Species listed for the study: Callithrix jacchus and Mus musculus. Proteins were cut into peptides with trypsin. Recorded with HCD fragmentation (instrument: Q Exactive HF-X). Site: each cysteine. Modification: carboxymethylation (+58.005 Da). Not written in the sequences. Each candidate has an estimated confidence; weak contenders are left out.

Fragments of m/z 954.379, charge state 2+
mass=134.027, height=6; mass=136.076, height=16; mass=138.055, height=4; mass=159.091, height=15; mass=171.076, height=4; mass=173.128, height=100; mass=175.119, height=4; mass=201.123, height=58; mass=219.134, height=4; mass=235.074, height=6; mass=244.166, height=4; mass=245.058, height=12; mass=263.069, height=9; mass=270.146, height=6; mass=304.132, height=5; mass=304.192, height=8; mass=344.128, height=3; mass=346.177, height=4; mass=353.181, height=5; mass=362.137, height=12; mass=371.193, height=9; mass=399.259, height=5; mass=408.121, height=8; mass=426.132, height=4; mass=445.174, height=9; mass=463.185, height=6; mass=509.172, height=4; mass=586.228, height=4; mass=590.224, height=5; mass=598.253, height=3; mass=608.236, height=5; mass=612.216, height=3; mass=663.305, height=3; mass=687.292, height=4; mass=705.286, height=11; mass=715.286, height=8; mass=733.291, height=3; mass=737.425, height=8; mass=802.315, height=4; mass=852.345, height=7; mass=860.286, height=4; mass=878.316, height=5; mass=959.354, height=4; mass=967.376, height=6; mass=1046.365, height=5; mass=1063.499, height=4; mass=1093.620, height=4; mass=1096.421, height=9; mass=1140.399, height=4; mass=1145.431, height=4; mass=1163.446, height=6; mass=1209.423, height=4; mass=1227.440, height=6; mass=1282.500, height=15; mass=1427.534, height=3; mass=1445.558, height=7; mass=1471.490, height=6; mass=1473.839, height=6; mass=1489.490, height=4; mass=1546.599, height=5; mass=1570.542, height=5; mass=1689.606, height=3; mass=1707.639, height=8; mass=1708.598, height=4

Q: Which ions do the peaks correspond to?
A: 136.076 immonium Y, 159.091 immonium W, 173.128 a2, 201.123 b2, 219.134 y2, 235.074 internal CT-CO, 245.058 internal CT-H2O, 263.069 internal CT, 344.128 b3-H2O, 362.137 b3, 408.121 internal CTY-H2O, 426.132 internal CTY, 445.174 b4-H2O, 463.185 b4, 608.236 b5-H2O, 705.286 y6, 852.345 y7, 967.376 y8, 1096.421 y9, 1282.500 y10, 1427.534 b11, 1445.558 y11, 1546.599 y12, 1570.542 b12-H2O, 1689.606 b13, 1707.639 y13

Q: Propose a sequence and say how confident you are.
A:
#1 TVCTYWEDFHSCTVT, probability 0.99

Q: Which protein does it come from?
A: Neuritin (Nrn1, Q8CFV4, Mus musculus), residues 64 to 78; the same sequence is also encoded elsewhere (other genes: 1).

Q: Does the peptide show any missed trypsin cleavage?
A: Count: 0.

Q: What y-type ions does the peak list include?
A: y2, y6, y7, y8, y9, y10, y11, y12 and y13.